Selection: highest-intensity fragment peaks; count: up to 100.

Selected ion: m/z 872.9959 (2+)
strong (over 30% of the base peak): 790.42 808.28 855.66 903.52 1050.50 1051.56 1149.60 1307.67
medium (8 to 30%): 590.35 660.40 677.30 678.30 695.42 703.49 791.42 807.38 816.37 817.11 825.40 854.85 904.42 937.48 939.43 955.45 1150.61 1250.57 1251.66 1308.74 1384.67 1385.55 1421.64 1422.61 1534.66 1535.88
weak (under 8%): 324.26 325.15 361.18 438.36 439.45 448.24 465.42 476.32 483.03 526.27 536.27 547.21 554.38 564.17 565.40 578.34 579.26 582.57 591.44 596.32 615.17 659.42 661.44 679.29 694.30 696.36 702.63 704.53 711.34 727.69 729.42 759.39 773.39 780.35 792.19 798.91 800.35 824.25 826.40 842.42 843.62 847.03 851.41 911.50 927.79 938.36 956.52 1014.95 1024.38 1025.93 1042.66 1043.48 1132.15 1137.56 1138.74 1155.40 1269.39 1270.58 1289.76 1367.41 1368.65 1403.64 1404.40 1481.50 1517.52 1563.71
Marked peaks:
mz,ion
324.26,b3
361.18,y3
438.36,b4
476.32,y4
578.34,b6-H2O
579.26,b6-NH3
590.35,y5
591.44,y5 iso1
596.32,b6
677.30,b7-H2O
678.30,b7-NH3
679.29,b7-NH3 iso1
695.42,b7
696.36,b7 iso1
703.49,y6
704.53,y6 iso1
711.34,y13²⁺
773.39,y7-NH3
790.42,y7
791.42,y7 iso1
807.38,y15-H2O²⁺
816.37,y15²⁺
825.40,b8-NH3
826.40,b8-NH3 iso1
842.42,b8
903.52,y8
904.42,y8 iso1
937.48,b9-H2O
938.36,b9-H2O iso1
955.45,b9
956.52,b9 iso1
1042.66,b10
1050.50,y9
1051.56,y9 iso1
1137.56,b11-H2O
1149.60,y10
1150.61,y10 iso1
1250.57,y11
1251.66,b12-H2O
1289.76,y12-H2O
1307.67,y12
1308.74,y12 iso1
1384.67,b13
1385.55,b13 iso1
1403.64,y13-H2O
1421.64,y13
1422.61,y13 iso1
Peptide candidates:
1) LPLNGTVFLSLNDLTK: 0.99
Theoretical neutral mass: 1743.9771 Da
Intensity explained: 66%
Bond coverage: 12 of 15
Observed mass: 1743.977 Da
Residues the ladder does not order: P2-L3, L14-K16

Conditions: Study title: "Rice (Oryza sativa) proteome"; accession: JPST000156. This sample is of Oryza sativa origin. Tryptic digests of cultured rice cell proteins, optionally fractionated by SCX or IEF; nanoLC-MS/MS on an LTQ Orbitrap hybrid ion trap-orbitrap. Sample conditions: material: undifferentiated cultured cells; extract: tryptic digest. The protein sample was treated with trypsin for digestion. Measurements were performed with LTQ Orbitrap as the instrument. Expect fragment mass errors of up to 0.5 m/z.